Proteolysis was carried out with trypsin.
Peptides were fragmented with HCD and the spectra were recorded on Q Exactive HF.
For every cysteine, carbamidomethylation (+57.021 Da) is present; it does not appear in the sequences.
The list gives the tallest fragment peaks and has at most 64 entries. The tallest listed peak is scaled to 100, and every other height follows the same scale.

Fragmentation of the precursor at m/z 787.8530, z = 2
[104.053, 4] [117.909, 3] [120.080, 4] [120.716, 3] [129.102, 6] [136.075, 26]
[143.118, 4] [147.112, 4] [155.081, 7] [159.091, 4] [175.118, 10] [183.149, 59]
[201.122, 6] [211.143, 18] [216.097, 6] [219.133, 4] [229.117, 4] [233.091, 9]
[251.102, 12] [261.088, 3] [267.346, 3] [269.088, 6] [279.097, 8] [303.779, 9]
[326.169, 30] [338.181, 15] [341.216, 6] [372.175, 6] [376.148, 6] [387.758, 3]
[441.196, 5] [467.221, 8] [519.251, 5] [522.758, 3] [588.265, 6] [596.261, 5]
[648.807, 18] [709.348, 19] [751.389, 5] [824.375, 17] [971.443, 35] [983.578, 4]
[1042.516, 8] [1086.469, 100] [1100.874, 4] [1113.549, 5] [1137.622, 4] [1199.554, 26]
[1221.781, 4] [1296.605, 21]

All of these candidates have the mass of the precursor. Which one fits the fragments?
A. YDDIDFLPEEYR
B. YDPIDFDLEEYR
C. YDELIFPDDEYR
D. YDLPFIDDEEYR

Answer B: YDPIDFDLEEYR.

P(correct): 0.99
Peak labels: immonium F = 120.080, immonium Y = 136.075, y1 = 175.118, internal PI-CO = 183.149, internal ID-CO = 201.122, internal PI = 211.143, internal ID = 229.117, a2 = 251.102, b2-H2O = 261.088, b2 = 279.097, internal DPI = 326.169, y2 = 338.181, internal LEE = 372.175, b3 = 376.148, internal DPID = 441.196, y3 = 467.221, internal PIDFD = 588.265, y4 = 596.261, y10(2+) = 648.807, y5 = 709.348, y6 = 824.375, y7 = 971.443, y8 = 1086.469, y9 = 1199.554, y10 = 1296.605